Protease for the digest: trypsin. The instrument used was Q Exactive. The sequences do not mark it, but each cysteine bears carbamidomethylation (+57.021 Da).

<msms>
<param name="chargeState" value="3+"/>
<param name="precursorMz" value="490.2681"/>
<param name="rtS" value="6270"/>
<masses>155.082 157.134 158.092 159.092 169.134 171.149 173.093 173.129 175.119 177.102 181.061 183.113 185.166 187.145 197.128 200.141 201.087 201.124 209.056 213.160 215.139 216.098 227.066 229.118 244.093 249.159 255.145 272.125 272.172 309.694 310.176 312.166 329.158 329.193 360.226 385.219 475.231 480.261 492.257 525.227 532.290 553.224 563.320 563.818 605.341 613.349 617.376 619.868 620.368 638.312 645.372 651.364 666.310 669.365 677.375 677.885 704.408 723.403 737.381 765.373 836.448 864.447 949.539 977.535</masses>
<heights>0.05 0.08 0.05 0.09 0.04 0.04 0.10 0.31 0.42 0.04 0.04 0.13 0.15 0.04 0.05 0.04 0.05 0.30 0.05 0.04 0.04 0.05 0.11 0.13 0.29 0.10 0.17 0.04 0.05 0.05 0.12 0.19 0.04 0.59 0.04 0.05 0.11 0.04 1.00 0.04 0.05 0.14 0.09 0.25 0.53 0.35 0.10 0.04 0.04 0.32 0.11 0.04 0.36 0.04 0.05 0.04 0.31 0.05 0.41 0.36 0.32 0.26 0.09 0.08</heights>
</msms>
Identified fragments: -
First choice: no confident match
Precursor neutral mass: 1467.782 Da